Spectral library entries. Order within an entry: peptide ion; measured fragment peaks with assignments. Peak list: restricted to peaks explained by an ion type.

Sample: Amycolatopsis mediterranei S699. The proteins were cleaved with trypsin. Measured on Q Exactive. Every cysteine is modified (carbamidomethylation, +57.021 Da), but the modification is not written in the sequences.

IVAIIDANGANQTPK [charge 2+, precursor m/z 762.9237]
x=129.102 y=5 <y1-18>
x=157.134 y=16 <internal-AI-28>
x=185.127 y=9 <internal-AI>
x=185.165 y=42 <a2>
x=213.160 y=61 <b2>
x=244.164 y=16 <y2>
x=284.196 y=100 <b3>
x=298.212 y=6 <internal-AII>
x=369.287 y=23 <a4>
x=397.278 y=35 <b4>
x=587.315 y=7 <y5>
x=715.367 y=16 <y7>
x=829.411 y=19 <y8>
x=882.431 y=5 <y9-18>
x=900.446 y=22 <y9>
x=998.438 y=8 <y10-17>
x=1015.482 y=62 <y10>
x=1128.565 y=67 <y11>
x=1241.640 y=21 <y12>
x=1312.674 y=18 <y13>
How sure: confident

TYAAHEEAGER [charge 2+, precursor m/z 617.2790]
x=110.072 y=35 <imm(H)>
x=175.119 y=14 <y1>
x=237.123 y=100 <a2>
x=265.117 y=54 <b2>
x=336.155 y=53 <b3>
x=414.187 y=64 <y7(2+)>
x=432.219 y=17 <y4>
x=449.702 y=50 <y8(2+)>
x=485.224 y=64 <y9(2+)>
x=561.262 y=21 <y5>
x=566.758 y=13 <y10(2+)>
x=690.301 y=54 <y6>
x=827.364 y=84 <y7>
x=898.391 y=57 <y8>
x=969.433 y=66 <y9>
How sure: confident